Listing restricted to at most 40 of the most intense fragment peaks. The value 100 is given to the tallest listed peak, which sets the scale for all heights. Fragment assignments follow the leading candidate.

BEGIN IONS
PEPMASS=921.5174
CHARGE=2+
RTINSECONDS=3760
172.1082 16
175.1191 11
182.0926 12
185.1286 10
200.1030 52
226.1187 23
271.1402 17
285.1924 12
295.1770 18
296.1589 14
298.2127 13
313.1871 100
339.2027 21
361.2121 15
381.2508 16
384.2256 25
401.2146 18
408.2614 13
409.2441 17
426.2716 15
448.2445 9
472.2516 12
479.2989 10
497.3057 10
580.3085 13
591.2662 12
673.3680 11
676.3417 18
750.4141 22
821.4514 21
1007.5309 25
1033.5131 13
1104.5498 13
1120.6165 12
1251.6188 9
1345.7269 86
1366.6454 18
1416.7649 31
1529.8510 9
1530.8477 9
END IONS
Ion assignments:
* 580.31 = y5
* 750.41 = y7 +GI
* 821.45 = y8 +A
* 1007.53 = y9 +W
* 1120.62 = y10 +L
* 1345.73 = y12 +PQ
* 673.37 = y12(2+)
* 1416.76 = y13 +A
* 1529.85 = y14 +I
* 200.10 = b2 +QA
* 313.19 = b3 +L
* 426.27 = b4 +I
* 497.31 = b5 +A
* 182.09 = b2-18
* 295.18 = b3-18
* 296.16 = b3-17
* 408.26 = b4-18
* 409.24 = b4-17
* 479.30 = b5-18
* 172.11 = a2
* 285.19 = a3
* 185.13 = internal-AL
* 226.12 = internal-PQ
* 271.14 = internal-QAA
* 298.21 = internal-ALI
* 339.20 = internal-PQL
* 384.23 = internal-IQAA
* 1530.85 = y14 iso1
ID: QALIAPQLWAGIQAAYK
P(correct): 50%
Runners-up: QAIIAPQLWAGIQAAYK (50%)
These differ only by I and L, which have the same mass.
Observed mass: 1841.020 Da

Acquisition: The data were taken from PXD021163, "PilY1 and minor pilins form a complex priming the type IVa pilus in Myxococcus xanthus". Sample from Myxococcus xanthus DK 1622. Experimental condition: strain: DK1622 derivative. Digestion enzyme: trypsin. These spectra were measured on Q Exactive.